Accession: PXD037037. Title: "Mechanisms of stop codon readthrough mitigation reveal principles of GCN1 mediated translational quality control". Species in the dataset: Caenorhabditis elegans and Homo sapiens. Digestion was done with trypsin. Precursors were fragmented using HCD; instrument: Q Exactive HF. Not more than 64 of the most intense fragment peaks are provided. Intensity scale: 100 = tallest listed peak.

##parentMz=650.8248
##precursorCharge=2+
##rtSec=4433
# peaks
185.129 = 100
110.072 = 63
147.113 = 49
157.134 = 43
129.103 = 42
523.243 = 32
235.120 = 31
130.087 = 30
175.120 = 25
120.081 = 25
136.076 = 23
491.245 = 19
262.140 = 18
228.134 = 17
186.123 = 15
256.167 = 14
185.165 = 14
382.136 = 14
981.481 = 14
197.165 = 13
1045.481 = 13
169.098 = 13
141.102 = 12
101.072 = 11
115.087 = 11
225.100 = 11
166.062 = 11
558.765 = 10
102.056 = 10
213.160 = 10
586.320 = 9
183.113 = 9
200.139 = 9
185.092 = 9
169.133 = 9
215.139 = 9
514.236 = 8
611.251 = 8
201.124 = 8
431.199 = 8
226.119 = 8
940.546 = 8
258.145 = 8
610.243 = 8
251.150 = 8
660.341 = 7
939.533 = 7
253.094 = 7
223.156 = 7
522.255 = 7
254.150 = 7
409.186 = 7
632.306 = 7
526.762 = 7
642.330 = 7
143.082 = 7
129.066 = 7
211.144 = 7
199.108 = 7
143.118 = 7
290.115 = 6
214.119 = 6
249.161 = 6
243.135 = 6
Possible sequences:
  LAAPSHW[+15.9949]M[+15.9949]LDK (50%)
  LAAPSH[+15.9949]WM[+15.9949]LDK (5%)
Measured neutral mass: 1299.635 Da
Fragment assignments (first sequence): {"y1": 147.113, "y2": 262.140, "y6(2+)": 431.199, "y8": 1045.481, "y8(2+)": 523.243, "y9(2+)": 558.765, "b2": 185.129, "b3": 256.167, "y1-18": 129.103, "y1-17": 130.087, "y5-64": 660.341, "y8-64": 981.481, "y8-64(2+)": 491.245, "y8-18(2+)": 514.236, "y9-64(2+)": 526.762, "a2": 157.134, "internal AA-28": 115.087, "internal AP-28": 141.102, "internal AA": 143.082, "internal AP": 169.098, "internal PS": 185.092, "internal SH": 225.100, "H immonium": 110.072}